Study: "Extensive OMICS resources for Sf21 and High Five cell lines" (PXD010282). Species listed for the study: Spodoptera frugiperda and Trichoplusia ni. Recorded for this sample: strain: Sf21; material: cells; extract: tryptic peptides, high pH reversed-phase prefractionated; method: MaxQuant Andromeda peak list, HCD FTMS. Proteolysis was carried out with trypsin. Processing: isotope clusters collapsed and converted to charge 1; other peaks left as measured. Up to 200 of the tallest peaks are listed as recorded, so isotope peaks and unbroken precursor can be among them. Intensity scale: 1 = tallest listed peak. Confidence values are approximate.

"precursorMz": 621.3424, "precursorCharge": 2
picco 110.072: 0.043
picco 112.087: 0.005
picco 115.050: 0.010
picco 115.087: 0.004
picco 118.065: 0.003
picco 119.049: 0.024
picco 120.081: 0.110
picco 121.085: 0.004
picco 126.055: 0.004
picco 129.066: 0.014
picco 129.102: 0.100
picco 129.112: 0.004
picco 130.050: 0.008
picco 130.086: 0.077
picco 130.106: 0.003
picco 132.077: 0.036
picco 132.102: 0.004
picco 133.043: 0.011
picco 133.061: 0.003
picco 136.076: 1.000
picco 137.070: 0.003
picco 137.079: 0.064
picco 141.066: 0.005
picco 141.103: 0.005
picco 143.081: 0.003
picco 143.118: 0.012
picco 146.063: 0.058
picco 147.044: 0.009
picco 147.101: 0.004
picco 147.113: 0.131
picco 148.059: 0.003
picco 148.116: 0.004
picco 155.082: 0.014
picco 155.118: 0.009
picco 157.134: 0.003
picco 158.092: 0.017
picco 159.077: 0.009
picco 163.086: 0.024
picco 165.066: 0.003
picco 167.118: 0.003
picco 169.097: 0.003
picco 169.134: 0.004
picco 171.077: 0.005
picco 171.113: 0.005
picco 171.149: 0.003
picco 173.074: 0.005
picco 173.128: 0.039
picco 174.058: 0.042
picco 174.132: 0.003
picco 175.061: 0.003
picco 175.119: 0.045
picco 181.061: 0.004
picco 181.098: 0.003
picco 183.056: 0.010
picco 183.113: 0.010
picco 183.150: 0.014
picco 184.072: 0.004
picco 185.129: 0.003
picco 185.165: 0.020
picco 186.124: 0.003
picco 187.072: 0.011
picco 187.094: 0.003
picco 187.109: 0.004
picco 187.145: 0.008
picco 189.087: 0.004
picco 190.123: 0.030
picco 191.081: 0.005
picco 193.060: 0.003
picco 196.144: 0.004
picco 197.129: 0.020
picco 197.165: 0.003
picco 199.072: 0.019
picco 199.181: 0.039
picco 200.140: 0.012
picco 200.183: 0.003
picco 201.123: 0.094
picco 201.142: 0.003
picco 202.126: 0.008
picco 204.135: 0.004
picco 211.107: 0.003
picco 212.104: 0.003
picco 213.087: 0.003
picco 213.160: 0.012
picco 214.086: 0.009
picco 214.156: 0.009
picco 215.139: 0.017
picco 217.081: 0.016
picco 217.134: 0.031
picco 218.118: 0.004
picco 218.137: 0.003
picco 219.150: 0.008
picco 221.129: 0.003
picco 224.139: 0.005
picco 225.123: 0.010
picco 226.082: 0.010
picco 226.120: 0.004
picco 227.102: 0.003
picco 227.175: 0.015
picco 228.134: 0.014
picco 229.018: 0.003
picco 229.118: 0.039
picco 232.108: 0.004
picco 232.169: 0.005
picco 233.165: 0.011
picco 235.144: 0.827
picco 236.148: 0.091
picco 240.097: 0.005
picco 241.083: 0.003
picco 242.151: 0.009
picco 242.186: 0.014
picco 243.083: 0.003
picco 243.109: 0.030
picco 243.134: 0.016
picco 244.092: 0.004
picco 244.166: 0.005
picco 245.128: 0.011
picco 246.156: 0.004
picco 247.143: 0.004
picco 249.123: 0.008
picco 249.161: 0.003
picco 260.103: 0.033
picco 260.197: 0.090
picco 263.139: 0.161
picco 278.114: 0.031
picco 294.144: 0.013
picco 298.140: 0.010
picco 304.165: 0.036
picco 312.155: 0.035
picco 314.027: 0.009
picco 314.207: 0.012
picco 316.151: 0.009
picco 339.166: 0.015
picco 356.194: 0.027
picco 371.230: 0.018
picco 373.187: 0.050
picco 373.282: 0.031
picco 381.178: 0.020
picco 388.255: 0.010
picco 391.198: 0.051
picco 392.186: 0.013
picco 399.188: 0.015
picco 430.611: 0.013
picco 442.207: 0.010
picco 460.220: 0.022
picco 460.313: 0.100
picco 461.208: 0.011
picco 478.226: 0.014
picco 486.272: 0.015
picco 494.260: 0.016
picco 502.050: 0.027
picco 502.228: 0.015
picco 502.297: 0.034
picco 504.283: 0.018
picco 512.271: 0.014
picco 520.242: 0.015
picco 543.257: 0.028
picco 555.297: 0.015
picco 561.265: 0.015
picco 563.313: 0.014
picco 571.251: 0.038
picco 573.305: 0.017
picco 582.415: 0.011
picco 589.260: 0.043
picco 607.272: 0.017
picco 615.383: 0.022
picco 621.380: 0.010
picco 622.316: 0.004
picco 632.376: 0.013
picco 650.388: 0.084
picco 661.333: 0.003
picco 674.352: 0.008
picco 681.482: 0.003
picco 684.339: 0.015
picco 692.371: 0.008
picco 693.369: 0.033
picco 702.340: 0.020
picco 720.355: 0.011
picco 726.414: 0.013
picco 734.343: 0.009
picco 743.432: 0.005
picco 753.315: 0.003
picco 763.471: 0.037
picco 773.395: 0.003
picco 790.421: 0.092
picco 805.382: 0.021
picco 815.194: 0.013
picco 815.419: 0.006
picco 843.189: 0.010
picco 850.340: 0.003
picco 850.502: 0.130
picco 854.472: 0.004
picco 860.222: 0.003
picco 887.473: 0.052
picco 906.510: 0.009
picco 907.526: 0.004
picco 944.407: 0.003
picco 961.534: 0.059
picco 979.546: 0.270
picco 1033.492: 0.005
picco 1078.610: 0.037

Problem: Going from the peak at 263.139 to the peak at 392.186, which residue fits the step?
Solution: Observed difference: 129.047. Matching residue: glutamate (E). Residue mass: 129.043.

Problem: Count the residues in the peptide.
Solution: 10 residues in total.

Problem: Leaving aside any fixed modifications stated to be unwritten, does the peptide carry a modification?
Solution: Yes, it has oxidation to kynurenine on W6.

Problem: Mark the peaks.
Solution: y1 = 147.11; y2 = 260.20; y3 = 373.28; y4 = 460.31; y5 = 650.39; y6 = 763.47; y7 = 850.50; y8 = 979.55; y9 = 1078.61; b2 = 263.14; b3 = 392.19; y1-H2O = 129.10; y1-NH3 = 130.09; y2-H2O = 242.19; y5-H2O = 632.38; y8-H2O = 961.53; b2-H2O = 245.13; b4-H2O = 461.21; a2 = 235.14; int(SI-CO) = 173.13; int(SI-H2O) = 183.11; int(ES-CO) = 189.09; int(ES-H2O) = 199.07; int(LL-CO) = 199.18; int(SI) = 201.12; int(VE-H2O) = 211.11; int(ES) = 217.08; int(LL) = 227.18; int(VE) = 229.12; int(W[Trp->Kynurenin]S-H2O) = 260.10; int(W[Trp->Kynurenin]S) = 278.11; int(VES-H2O) = 298.14; int(IW[Trp->Kynurenin]) = 304.17; int(SLL) = 314.21; int(VES) = 316.15; int(SIW[Trp->Kynurenin]-H2O) = 373.19; int(SIW[Trp->Kynurenin]) = 391.20; int(SIW[Trp->Kynurenin]S) = 478.23; int(IW[Trp->Kynurenin]SL) = 504.28; int(ESIW[Trp->Kynurenin]) = 520.24; Imm-Y = 136.08; Imm-Y+i = 137.08; y1+i = 148.12; int(SI-CO)+i = 174.13; int(LL-CO)+i = 200.18; int(SI)+i = 202.13; a2+i = 236.15

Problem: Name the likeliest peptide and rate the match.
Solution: YVESIW[Trp->Kynurenin]SLLK (90%)